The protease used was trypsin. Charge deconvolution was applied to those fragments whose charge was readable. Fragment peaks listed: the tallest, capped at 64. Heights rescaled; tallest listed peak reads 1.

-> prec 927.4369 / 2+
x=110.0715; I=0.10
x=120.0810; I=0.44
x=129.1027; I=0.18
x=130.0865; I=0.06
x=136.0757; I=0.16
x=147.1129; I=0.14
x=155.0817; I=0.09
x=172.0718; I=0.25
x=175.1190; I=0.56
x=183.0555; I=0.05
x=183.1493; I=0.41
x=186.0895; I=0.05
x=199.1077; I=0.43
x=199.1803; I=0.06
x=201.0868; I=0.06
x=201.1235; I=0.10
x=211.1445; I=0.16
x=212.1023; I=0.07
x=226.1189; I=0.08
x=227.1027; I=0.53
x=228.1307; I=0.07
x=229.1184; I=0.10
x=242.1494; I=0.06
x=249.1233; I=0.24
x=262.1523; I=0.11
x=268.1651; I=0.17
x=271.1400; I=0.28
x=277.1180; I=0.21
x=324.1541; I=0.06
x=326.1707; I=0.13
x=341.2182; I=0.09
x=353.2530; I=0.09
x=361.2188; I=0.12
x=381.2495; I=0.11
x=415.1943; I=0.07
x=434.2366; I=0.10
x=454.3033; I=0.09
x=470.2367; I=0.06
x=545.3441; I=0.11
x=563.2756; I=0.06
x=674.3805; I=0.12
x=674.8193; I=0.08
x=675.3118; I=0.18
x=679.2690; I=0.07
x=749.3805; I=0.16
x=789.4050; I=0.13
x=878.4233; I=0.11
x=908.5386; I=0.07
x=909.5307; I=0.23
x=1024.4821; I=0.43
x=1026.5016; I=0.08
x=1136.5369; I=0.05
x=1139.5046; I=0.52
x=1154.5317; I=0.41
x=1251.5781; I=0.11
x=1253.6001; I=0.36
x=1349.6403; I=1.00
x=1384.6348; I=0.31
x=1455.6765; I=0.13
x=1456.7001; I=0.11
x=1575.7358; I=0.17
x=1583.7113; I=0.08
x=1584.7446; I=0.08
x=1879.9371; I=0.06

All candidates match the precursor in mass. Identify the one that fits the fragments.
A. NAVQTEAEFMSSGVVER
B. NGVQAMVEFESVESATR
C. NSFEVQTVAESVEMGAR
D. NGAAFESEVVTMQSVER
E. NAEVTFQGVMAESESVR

B, i.e. NGVQAMVEFESVESATR.

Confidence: confident, 99%
Marked peaks: [(175.1190, "y1"), (434.2366, "y4"), (563.2756, "y5"), (749.3805, "y7"), (878.4233, "y8"), (1154.5317, "y10"), (1253.6001, "y11"), (1384.6348, "y12"), (1455.6765, "y13"), (172.0718, "b2"), (271.1400, "b3"), (470.2367, "b5"), (1136.5369, "y10-H2O"), (120.0810, "imm F")]